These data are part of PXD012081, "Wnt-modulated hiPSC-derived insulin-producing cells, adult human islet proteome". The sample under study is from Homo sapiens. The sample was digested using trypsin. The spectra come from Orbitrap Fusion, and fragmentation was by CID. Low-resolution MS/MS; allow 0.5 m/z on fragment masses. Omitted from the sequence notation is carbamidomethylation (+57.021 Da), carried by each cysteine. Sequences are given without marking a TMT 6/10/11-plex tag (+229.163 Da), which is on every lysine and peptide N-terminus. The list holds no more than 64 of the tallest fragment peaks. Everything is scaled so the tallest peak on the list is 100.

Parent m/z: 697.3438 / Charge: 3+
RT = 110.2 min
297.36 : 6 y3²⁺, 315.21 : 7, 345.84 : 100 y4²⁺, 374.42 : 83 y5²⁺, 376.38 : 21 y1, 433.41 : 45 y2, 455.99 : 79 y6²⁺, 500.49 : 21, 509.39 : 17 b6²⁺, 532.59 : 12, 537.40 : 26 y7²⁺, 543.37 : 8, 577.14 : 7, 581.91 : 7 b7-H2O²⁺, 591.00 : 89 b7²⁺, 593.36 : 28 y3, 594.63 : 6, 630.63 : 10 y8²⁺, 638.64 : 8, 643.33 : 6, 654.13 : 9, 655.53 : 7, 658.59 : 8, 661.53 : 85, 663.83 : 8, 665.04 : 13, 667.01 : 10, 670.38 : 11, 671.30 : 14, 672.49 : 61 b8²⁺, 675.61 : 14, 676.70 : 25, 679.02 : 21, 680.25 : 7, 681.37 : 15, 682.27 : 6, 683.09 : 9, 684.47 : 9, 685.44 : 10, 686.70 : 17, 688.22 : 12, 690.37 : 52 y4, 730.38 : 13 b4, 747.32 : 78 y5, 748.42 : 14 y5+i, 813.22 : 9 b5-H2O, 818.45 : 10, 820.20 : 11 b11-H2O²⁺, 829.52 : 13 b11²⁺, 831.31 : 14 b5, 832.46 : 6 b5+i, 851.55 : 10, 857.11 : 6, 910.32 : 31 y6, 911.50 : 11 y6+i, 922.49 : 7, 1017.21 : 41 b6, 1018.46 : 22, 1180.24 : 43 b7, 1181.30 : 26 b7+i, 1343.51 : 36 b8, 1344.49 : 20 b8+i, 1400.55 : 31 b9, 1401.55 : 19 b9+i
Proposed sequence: WQGETWYYGPCGK - 99%
Modifications: only the fixed ones | Formula: C92[13C]8H138N20[15N]2O25S | Calculated monoisotopic mass: 2089.0133 Da | Mass error: -1.8 ppm | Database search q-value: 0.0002 | Source protein: Bromodomain adjacent to zinc finger domain protein 2A (BAZ2A, Q9UIF9) | Position in protein: 573-585